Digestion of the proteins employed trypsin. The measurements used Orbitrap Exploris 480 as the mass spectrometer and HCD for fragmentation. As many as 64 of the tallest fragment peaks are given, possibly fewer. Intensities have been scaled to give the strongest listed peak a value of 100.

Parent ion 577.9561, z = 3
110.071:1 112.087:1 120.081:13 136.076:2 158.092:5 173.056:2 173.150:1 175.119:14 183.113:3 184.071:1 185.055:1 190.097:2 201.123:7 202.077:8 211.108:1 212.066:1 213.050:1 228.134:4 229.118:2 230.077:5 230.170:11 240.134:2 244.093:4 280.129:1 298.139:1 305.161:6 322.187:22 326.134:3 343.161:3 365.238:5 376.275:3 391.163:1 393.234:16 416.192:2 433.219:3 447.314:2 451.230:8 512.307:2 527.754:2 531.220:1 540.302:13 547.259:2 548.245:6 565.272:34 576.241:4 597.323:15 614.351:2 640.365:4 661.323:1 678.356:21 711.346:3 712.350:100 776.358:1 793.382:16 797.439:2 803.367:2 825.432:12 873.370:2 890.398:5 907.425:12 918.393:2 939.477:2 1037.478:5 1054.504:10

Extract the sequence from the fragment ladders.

Precursor m/z 577.9561 at 3+ works out to 1730.846 Da neutral mass.

Reading from the C-terminal end, the y series starts at water plus a proton (19.018):
y1 175.119: +156.101 = R
y2 322.187: +147.068 = F
y3 451.230: +129.043 = E
y4 565.272: +114.042 = N
y5 678.356: +113.084 = L/I
y6 793.382: +115.026 = D
y7 907.425: +114.043 = N
Step from the last y ion to MH+: 824.43 = a stretch of undetermined residues

b series | from N-terminus | start H+ (1.007):
b1 393.234: +392.227 = Y with the terminal +229.16
b2 540.302: +147.068 = F
b3 597.323: +57.021 = G
b4 712.350: +115.027 = D
b5 825.432: +113.082 = L/I
b6 939.477: +114.045 = N
b7 1054.504: +115.027 = D

We match the spectrum to (+229.16)-YFGDLNDLNEFR, calculated mass 1730.847 Da. The ladders do not distinguish L from I.

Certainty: secure
Peak labels: imm(R-NH3) at 112.087, imm(F) at 120.081, imm(Y) at 136.076, y1-NH3 at 158.092, internal GD at 173.056, y1 at 175.119, internal DL-CO at 201.123, internal LN at 228.134, internal DL at 229.118, internal ND at 230.077, tag ion at 230.170, internal NE at 244.093, y2-NH3 at 305.161, y2 at 322.187, internal DLN at 343.161, a1 at 365.238, internal NEF at 391.163, b1 at 393.234, y3-H2O at 433.219, y3 at 451.230, a2 at 512.307, b2 at 540.302, y4-H2O at 547.259, y4-NH3 at 548.245, y4 at 565.272, b3 at 597.323, y5 at 678.356, b4 at 712.350, y6-NH3 at 776.358, y6 at 793.382, a5 at 797.439, b5 at 825.432, y7-NH3 at 890.398, y7 at 907.425, b6 at 939.477, b7-NH3 at 1037.478, b7 at 1054.504